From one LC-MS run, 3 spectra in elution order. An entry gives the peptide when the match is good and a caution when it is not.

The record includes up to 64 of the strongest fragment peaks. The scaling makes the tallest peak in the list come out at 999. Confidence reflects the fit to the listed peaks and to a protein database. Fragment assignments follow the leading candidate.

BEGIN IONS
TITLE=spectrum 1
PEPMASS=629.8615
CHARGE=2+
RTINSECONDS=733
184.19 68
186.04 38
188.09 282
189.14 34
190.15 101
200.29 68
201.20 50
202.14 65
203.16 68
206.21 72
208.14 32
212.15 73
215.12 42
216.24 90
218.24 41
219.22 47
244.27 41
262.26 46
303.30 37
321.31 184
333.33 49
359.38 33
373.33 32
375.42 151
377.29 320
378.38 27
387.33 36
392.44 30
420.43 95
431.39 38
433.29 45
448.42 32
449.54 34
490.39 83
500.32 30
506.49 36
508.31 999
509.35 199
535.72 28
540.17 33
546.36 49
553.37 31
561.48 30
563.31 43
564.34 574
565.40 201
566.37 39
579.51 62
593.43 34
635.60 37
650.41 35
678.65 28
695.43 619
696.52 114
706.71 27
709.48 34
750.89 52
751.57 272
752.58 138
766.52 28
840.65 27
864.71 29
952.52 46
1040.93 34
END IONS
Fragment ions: 508.31 -> y2; 377.29 -> y5(2+); 593.43 -> b4; 650.41 -> b5; 751.57 -> b6; 433.29 -> y1-18; 490.39 -> y2-18; 509.35 -> y2 iso1; 752.58 -> b6 iso1
Possible peptides:
- (itraq8)-SGGSGTGK(itraq8) 0.45
- something else 0.55
Neutral mass: 1257.708 Da

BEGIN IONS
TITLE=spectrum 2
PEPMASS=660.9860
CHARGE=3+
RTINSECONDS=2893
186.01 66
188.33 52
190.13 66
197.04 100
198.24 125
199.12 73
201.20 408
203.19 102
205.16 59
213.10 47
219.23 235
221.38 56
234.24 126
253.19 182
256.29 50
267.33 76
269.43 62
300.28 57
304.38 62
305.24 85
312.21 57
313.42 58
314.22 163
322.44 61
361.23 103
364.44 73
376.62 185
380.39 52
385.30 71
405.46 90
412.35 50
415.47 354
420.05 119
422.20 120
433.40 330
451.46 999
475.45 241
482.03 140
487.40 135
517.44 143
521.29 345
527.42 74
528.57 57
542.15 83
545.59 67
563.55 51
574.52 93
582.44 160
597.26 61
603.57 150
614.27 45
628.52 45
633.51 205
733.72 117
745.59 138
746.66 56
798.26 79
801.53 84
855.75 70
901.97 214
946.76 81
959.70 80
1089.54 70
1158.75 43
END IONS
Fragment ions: -
Possible peptides: no reliable match
Neutral mass: 1979.936 Da

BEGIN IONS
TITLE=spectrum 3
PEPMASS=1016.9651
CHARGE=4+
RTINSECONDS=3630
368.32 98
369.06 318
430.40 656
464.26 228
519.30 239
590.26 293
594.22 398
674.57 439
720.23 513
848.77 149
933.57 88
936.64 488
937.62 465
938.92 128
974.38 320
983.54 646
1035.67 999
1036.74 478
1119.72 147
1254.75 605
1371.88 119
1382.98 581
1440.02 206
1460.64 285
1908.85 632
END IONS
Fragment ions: -
Possible peptides: not identified
Neutral mass: 4063.831 Da

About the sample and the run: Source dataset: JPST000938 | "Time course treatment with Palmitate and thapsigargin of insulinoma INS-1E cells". Source organism: Rattus rattus. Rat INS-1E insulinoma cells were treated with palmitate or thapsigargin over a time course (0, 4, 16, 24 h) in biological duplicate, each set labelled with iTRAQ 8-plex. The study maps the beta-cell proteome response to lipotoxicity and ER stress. Sample conditions: material: INS-1E insulinoma cells; strain: INS-1E. Peptides were produced with trypsin as the protease. Mass spectrometer: LTQ Orbitrap Velos. Fragmentation method: CID. Fragment tolerance: 0.5 m/z.